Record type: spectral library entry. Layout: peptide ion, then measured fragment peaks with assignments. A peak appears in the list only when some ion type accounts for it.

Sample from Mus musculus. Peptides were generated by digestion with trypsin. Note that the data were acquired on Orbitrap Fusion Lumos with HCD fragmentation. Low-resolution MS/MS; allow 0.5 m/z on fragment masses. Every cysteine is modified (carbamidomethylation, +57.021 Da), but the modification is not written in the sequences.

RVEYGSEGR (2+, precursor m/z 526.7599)
129.2;25 (a(1))
175.1;62 (y(1))
232.0;12 (y(2))
517.8;100 (prec-H2O++)
651.3;11 (y(6)-NH3)
821.3;12 (b(7))
Probability: 90%

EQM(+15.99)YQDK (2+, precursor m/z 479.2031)
129.1;49 (y(1)-H2O)
147.1;40 (y(1))
240.2;36 (b(2)-H2O)
262.2;39 (y(2))
372.2;26 (y(3)-H2O)
377.1;22 (a(3))
387.1;88 (b(3)-H2O)
390.2;32 (y(3))
470.3;100 (prec-H2O++)
553.2;41 (y(4))
700.3;40 (y(5))
Probability: 98%

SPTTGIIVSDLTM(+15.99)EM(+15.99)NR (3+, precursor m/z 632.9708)
175.1;38 (y(1))
185.1;36 (b(2))
385.1;36 (b(8)++)
557.2;55 (b(6))
565.2;49 (y(4))
614.6;33 (y(10)++)
627.2;100 (prec-H2O+++)
670.3;71 (b(7))
712.1;46 (y(5))
769.4;32 (b(8))
813.4;41 (y(6))
905.3;35 (y(16)++)
971.5;34 (b(10))
Probability: 99%

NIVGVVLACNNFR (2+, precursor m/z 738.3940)
175.1;9 (y(1))
200.1;28 (a(2))
228.2;27 (b(2))
327.2;16 (b(3))
384.2;13 (b(4))
483.3;13 (b(5))
582.3;11 (b(6))
710.3;50 (y(5))
711.2;22 (y(5) isotope)
729.4;10 (prec-H2O++)
781.3;28 (y(6))
782.3;9 (y(6) isotope)
894.3;100 (y(7))
895.3;35 (y(7) isotope)
993.5;54 (y(8))
994.4;30 (y(8) isotope)
1149.5;44 (y(10))
1150.5;18 (y(10) isotope)
1248.6;23 (y(11))
1249.6;10 (y(11) isotope)
Probability: 99%

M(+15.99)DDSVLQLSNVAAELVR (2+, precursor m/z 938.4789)
175.1;21 (y(1))
263.1;16 (b(2))
378.1;31 (b(3))
387.2;27 (y(3))
447.1;17 (b(4)-H2O)
465.2;26 (b(4))
516.2;13 (y(4))
546.2;31 (b(5)-H2O)
564.1;15 (b(5))
587.3;21 (y(5))
658.2;37 (y(6))
677.2;16 (b(6))
805.3;24 (b(7))
871.4;21 (y(8))
918.5;14 (b(8))
929.3;14 (prec-H2O++)
958.5;100 (y(9))
959.4;30 (y(9) isotope)
1071.5;83 (y(10))
1072.5;30 (y(10) isotope)
1199.6;96 (y(11))
1200.5;37 (y(11) isotope)
1218.5;12 (b(11))
1312.7;95 (y(12))
1313.6;58 (y(12) isotope)
1411.7;17 (y(13))
1412.8;11 (y(13) isotope)
Probability: 99%